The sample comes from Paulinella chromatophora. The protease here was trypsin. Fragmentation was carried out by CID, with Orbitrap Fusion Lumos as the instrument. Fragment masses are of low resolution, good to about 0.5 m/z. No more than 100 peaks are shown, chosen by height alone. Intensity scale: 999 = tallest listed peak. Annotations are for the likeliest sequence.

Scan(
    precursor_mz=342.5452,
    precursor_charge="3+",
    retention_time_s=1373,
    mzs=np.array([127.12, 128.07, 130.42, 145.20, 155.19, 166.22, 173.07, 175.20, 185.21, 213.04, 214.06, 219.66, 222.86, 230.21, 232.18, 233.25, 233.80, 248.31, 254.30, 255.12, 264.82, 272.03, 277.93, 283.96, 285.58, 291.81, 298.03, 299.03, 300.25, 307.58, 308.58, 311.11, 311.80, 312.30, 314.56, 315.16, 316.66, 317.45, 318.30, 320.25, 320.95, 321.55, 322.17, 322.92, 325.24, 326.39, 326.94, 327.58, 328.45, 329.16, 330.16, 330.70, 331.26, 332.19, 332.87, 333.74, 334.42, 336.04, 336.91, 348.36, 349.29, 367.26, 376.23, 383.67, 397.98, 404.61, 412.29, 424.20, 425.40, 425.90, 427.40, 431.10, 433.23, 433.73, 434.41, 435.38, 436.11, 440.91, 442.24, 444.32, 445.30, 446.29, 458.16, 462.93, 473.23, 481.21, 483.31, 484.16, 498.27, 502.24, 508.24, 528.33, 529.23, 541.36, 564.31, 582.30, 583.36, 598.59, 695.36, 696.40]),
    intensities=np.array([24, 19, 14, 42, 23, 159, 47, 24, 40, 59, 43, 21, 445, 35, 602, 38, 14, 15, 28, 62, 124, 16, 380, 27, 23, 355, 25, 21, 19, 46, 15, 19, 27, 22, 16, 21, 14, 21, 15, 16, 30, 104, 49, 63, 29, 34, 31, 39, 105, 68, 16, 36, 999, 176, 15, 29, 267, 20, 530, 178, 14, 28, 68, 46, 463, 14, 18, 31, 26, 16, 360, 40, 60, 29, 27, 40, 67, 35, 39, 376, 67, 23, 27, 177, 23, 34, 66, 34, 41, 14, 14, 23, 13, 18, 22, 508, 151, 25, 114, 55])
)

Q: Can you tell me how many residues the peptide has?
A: 10 amino acid residues.

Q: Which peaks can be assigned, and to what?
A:
175.20: y1
232.18: y2
331.26: y3
166.22: y3(2+)
444.32: y4
222.86: y4(2+)
427.40: y8(2+)
462.93: y9(2+)
173.07: b2
329.16: b3
483.31: b5
582.30: b6
291.81: b6(2+)
695.36: b7
348.36: b7(2+)
397.98: b8(2+)
336.91: prec-H2O(3+)
445.30: y4 iso1
583.36: b6 iso1
696.40: b7 iso1

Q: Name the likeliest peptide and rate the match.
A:
1. TARPGVLVGR (confident)

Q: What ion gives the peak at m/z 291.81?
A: m/z 291.81 = b6(2+); the first 6 residues (TARPGV), charge 2+.

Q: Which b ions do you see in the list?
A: b2, b3, b5, b6, b7 and b8.

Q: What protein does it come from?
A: Small ribosomal subunit protein uS3c (rps3, B1X502), residues 35 to 44; the same sequence is also encoded elsewhere (other genes: 1).